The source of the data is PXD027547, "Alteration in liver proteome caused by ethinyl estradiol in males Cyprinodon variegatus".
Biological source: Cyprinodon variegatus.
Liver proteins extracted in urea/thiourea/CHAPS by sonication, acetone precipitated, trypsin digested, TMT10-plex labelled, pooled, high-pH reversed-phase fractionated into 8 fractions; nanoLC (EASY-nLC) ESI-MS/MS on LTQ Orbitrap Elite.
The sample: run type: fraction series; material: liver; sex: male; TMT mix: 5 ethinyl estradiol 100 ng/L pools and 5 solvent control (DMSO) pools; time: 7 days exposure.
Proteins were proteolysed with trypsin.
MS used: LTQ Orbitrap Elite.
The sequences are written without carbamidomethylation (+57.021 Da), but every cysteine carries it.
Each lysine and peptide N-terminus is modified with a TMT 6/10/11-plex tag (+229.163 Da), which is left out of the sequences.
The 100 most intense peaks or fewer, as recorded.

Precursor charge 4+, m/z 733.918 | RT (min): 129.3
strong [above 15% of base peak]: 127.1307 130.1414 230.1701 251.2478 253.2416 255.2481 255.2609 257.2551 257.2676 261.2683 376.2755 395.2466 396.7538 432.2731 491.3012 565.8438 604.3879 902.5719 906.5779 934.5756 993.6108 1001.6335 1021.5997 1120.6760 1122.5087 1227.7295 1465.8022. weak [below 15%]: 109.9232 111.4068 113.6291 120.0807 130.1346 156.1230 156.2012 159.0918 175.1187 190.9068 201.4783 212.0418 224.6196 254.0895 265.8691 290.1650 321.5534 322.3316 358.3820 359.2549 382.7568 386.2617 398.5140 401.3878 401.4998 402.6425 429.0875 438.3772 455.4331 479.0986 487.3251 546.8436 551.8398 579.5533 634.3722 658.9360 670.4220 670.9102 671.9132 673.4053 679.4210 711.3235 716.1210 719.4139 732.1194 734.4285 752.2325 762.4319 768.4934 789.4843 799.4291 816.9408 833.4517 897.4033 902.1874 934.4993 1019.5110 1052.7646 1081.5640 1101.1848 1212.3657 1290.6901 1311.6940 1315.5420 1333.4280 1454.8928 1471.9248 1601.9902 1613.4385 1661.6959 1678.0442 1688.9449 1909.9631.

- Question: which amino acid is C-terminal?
  Arginine, R.

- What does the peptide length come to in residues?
  The peptide is 18 residues long.

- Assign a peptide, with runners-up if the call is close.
  SKDIVEPLLKPQWYVNCR (0.90)

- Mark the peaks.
  m/z 127.1307: reporter ion
m/z 130.1346: reporter ion
m/z 130.1414: reporter ion
m/z 159.0918: immonium W
m/z 175.1187: y1
m/z 230.1701: intact tag
m/z 395.2466: b3²⁺
m/z 565.8438: b6²⁺
m/z 604.3879: b10³⁺
m/z 670.9102: b8²⁺
m/z 679.4210: b12³⁺
m/z 711.3235: y5
m/z 789.4843: b3
m/z 897.4033: y6
m/z 902.5719: b4
m/z 1001.6335: b5
m/z 1122.5087: y8
m/z 1227.7295: b7